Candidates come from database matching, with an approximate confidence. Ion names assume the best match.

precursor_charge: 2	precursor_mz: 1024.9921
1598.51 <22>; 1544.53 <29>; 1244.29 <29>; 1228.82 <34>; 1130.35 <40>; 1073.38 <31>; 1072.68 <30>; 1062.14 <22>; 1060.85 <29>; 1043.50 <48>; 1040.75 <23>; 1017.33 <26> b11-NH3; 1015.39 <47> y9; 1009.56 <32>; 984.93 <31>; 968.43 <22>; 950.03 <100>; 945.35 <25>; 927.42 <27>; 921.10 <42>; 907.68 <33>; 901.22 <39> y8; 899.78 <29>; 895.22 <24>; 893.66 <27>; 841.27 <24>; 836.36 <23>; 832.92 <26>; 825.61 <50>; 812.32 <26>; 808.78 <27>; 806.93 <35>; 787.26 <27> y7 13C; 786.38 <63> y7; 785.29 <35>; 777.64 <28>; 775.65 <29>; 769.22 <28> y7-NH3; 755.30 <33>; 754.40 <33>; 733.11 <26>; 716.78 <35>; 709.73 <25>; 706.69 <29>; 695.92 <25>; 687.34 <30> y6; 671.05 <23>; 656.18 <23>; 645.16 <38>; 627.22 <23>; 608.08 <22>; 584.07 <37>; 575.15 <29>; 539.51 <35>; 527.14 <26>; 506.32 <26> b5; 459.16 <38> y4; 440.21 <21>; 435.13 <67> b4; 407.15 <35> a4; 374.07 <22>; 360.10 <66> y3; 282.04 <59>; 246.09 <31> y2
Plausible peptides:
1. [-17.0265]-QIPIAANDNGGNDVNNVNAR (firm)
Modifications: cyclisation to pyroglutamate on the N-terminus
Elemental formula: C83H133N29O32
Share of listed intensity explained: 25%
Backbone bonds with an ion: 9 of 19
Organism: Trichodesmium erythraeum
Stretches of unproven order: Q1-I4, A6-G11, A19-R20

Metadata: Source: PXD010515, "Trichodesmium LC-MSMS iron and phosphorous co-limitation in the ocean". The sample analysed here came from Trichodesmium erythraeum IMS101. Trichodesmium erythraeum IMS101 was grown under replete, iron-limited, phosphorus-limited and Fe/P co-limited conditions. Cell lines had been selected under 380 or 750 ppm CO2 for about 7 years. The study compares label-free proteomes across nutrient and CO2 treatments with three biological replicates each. The peptides come from proteins digested with trypsin. Instrument used: Orbitrap Fusion. Expect fragment mass errors of up to 0.5 m/z.